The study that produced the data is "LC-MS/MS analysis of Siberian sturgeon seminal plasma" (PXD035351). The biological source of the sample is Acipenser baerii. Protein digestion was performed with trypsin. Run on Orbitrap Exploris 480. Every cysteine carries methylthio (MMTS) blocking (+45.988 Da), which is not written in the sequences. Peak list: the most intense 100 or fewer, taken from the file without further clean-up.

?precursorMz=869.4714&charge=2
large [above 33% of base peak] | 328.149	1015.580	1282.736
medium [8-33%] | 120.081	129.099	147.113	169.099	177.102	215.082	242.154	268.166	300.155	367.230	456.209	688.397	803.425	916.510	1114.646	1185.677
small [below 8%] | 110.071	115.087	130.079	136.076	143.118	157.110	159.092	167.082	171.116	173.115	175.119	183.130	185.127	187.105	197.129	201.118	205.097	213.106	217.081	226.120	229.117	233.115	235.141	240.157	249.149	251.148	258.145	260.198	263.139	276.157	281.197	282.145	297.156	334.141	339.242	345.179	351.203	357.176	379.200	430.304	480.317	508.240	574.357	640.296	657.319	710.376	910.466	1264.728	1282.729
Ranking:
#1 [+42.0106]-GDLQPAVVIDNGSGLIK [secure]
Chemical formula: C76H128N20O26; Calculated monoisotopic mass: 1736.9309 Da; Precursor error: -1.5 ppm; Cleavages seen: 12 of 16; From protein: Actin-85C-like (AOXY_G9366, A0AAD8G4L3); Position in protein: 2-18
Fragment matches:
147.113 y1
226.120 QP internal
229.117 DL internal
258.145 SGL internal
260.198 y2
268.166 PAV internal
297.156 QPA internal
300.155 a3
328.149 b3
357.176 DLQ internal
430.304 y4
456.209 b4
480.317 PAVVI internal
574.357 y6
688.397 y7
803.425 y8
916.510 y9
1015.580 y10
1114.646 y11
1185.677 y12
1264.728 y13-H2O
1282.736 y13